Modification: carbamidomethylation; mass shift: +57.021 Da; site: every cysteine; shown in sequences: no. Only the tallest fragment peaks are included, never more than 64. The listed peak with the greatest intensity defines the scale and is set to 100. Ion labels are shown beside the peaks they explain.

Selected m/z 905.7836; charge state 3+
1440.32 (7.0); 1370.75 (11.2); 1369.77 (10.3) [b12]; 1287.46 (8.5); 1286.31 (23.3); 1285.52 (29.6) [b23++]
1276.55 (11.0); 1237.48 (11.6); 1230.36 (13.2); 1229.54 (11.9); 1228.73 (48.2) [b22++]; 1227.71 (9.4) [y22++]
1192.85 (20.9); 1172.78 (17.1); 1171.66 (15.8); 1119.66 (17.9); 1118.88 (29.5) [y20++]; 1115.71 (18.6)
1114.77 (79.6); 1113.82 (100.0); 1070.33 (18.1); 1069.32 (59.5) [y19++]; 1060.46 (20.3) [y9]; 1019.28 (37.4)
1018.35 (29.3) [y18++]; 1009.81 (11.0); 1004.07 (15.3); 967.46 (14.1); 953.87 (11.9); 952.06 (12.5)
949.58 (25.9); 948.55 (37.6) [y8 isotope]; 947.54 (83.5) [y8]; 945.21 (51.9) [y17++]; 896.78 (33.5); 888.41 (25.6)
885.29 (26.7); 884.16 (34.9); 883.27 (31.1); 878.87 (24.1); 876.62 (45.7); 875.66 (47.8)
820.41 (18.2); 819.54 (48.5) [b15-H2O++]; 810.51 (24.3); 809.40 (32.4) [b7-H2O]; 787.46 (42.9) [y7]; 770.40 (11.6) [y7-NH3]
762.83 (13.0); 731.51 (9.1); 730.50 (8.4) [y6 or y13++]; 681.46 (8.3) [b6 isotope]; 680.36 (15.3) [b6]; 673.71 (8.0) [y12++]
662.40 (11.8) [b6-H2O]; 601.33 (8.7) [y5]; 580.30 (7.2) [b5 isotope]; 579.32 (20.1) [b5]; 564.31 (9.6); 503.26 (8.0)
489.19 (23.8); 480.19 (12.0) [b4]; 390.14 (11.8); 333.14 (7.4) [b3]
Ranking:
1) [Carbamyl]-AFAFVTFADDQIAQSLCGEDLIIK (confidence 85%)
Modifications: carbamylation on the N-terminus
Molecular formula: C122H187N29O39S
Mass error: +1.0 ppm
Explained intensity: 42%
Backbone bonds with an ion: 13 of 23
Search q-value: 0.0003
Protein match: TAR DNA-binding protein 43 (TARDBP, Q13148)
Organism: Homo sapiens
Observed mass: 2714.329 Da
Stretches of unproven order: A1-F2, A8-I12, A13-S15, G18-E19, D20-I22

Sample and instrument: The study's record names Homo sapiens and Mus musculus. Polysome or detergent-resistant aggregate proteins precipitated with methanol-chloroform, reduced, alkylated and trypsin digested in urea. Peptides were separated by nanoLC on a C18 EASY-Spray column and analysed by data-dependent MS/MS on a Q Exactive Plus or Orbitrap Elite. Sample conditions: method: CID, ion trap MS/MS peak list (MaxQuant). Digestion: trypsin. Fragment masses are of low resolution, good to about 0.5 m/z.